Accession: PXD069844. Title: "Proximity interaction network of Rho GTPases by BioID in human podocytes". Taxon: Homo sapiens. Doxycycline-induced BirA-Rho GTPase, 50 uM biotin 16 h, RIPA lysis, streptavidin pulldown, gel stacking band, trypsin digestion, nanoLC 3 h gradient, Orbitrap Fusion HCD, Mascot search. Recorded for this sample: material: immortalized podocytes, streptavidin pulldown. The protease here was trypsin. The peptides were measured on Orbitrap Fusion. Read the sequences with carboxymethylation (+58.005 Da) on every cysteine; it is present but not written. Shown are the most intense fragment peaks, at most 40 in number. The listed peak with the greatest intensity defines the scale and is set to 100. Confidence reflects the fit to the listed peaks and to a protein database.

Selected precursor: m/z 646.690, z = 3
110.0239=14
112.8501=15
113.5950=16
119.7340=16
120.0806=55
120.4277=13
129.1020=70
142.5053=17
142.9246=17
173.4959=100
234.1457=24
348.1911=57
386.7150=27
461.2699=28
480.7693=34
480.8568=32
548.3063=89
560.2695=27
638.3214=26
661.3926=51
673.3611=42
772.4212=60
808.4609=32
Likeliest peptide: SKTQDIVLGTSFLSINSK (confidence 99%)
Theoretical neutral mass: 1937.0470 Da | Backbone bonds with an ion: 9 of 17 | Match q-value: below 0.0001 | Species: Homo sapiens | Order taken from the database: S1-D5, L8-S11, S17-K18
Ion assignments:
110.0239=14 "none"
112.8501=15 "none"
113.5950=16 "none"
119.7340=16 "none"
120.0806=55 "Imm-F"
120.4277=13 "none"
129.1020=70 "y1-H2O"
142.5053=17 "none"
142.9246=17 "none"
173.4959=100 "none"
234.1457=24 "y2"
348.1911=57 "y3"
386.7150=27 "b7++"
461.2699=28 "y4"
480.7693=34 "none"
480.8568=32 "none"
548.3063=89 "y5"
560.2695=27 "b5"
638.3214=26 "none"
661.3926=51 "y6"
673.3611=42 "b6"
772.4212=60 "b7"
808.4609=32 "y7"